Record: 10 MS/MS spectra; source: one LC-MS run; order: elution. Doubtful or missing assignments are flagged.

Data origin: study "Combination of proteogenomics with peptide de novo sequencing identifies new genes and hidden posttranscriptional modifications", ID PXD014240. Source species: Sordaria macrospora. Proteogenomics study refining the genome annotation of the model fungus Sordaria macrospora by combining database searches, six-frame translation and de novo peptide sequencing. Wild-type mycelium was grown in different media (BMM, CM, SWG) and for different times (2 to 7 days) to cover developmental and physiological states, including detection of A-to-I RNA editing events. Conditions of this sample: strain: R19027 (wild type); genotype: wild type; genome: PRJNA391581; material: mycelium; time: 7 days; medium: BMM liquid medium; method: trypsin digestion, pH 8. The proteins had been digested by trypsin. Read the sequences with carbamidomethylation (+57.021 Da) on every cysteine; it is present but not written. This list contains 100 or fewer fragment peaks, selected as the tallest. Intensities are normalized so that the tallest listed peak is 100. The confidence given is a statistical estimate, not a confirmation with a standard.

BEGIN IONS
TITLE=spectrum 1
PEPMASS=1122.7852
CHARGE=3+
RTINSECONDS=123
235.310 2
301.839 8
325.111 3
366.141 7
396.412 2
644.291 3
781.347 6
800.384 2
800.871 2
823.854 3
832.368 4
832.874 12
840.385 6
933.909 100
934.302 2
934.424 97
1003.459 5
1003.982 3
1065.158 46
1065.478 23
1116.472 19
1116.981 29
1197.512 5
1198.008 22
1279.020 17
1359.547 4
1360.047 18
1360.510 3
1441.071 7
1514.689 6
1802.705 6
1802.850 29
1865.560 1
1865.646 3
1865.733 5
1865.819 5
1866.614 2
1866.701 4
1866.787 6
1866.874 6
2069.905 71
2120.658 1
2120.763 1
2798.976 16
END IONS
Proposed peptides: no confident match

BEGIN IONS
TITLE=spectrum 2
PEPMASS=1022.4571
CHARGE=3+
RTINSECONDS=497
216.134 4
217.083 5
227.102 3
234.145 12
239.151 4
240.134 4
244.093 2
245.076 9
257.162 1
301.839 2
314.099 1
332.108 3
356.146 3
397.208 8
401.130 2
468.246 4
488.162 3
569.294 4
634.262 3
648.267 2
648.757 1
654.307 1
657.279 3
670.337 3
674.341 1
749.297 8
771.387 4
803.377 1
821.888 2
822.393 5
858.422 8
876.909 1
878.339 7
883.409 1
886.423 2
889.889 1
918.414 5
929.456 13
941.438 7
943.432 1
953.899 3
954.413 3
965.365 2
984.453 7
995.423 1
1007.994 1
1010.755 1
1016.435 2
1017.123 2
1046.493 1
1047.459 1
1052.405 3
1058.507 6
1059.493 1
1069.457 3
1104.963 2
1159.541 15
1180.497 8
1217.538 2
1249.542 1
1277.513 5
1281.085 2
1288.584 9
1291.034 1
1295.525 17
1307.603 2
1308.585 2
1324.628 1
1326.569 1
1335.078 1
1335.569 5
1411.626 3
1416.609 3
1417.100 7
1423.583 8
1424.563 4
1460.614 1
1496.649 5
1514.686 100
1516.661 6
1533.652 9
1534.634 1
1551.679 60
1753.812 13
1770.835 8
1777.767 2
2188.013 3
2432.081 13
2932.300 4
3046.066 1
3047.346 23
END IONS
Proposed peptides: not identified

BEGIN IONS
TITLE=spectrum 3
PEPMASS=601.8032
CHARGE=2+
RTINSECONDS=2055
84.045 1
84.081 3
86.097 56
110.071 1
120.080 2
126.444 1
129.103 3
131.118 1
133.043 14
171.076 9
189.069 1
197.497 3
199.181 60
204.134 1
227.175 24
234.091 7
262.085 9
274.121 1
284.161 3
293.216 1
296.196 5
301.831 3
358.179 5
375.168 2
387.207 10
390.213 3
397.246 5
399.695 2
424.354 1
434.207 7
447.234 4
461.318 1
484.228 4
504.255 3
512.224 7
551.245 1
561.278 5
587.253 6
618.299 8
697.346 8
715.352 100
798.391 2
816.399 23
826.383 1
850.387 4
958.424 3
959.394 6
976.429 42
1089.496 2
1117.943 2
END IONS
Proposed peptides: no peptide assigned

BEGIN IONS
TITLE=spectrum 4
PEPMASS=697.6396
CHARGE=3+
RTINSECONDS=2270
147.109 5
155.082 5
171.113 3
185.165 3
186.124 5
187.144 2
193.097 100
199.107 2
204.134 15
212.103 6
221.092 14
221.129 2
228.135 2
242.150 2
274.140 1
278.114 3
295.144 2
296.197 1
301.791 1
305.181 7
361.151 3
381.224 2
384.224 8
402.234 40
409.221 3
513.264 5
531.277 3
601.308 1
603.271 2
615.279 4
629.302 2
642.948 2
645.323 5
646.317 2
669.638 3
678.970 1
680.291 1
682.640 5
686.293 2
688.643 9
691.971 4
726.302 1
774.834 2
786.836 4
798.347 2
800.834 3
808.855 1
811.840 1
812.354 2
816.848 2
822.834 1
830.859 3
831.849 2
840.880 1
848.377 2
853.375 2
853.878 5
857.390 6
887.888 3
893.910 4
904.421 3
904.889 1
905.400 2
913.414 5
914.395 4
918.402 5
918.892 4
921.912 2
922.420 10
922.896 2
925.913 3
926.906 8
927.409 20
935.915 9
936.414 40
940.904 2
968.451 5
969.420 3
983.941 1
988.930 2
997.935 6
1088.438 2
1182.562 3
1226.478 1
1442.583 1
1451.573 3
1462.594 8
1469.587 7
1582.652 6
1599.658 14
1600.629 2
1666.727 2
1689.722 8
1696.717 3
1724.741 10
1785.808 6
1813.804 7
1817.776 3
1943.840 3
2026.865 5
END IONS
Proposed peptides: no peptide assigned

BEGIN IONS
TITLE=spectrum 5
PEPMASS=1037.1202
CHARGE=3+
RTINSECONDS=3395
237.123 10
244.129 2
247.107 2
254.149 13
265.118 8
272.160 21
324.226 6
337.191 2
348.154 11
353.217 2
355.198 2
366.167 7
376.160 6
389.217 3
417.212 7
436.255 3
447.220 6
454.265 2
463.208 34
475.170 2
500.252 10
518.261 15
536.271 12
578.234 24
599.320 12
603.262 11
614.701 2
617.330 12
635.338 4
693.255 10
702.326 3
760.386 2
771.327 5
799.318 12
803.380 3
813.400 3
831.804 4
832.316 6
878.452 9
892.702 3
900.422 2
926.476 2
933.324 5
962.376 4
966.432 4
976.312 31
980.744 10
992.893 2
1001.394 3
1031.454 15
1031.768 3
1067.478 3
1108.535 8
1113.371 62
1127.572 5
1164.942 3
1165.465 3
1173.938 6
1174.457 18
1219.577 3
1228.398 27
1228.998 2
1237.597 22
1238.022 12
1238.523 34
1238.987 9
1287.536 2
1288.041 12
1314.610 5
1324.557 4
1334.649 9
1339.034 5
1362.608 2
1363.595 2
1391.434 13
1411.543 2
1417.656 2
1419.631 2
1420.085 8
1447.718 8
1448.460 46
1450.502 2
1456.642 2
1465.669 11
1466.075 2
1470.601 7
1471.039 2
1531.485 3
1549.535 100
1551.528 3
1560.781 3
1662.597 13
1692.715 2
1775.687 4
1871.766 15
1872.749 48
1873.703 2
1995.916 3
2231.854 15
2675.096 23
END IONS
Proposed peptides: unassigned

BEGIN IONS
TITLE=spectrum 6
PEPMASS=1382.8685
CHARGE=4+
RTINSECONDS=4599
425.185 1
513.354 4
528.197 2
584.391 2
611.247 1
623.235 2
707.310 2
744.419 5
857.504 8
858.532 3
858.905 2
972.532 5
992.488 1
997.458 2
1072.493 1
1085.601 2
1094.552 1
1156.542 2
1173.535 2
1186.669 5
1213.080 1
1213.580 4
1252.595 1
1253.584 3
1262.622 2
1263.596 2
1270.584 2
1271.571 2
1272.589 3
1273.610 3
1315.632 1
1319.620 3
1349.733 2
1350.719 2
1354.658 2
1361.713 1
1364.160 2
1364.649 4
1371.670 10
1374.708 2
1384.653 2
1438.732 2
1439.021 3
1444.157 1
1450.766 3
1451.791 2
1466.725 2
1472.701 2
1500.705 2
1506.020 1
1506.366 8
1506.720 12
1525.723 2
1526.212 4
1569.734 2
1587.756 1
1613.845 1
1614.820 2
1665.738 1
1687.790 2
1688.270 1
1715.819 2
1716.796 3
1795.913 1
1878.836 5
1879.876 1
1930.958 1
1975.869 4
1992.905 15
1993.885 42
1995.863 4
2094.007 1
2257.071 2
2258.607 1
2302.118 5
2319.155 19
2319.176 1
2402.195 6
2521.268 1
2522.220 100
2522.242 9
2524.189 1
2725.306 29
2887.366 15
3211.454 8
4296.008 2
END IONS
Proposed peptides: not identified

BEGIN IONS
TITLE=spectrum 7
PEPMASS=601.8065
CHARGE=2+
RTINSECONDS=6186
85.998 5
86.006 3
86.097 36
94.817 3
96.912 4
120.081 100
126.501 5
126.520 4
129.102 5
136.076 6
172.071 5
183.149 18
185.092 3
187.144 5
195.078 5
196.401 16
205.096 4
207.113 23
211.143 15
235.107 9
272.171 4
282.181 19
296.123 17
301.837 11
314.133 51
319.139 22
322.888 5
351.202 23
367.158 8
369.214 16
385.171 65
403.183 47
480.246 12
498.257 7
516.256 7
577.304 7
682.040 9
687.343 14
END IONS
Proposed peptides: none found

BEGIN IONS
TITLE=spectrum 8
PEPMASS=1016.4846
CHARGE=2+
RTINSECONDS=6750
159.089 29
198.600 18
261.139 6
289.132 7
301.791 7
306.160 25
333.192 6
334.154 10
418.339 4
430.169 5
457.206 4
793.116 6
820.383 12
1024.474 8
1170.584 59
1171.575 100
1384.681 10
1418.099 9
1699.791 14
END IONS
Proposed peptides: unidentified

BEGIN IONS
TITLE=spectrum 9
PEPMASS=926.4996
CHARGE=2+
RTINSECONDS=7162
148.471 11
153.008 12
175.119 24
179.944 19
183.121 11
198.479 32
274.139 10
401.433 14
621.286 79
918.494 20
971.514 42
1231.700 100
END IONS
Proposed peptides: unknown

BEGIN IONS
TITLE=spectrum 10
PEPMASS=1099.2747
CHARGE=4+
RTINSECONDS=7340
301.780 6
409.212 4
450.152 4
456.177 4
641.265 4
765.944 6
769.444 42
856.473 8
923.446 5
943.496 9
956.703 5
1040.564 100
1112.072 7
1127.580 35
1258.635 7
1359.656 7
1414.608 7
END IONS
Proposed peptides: unidentified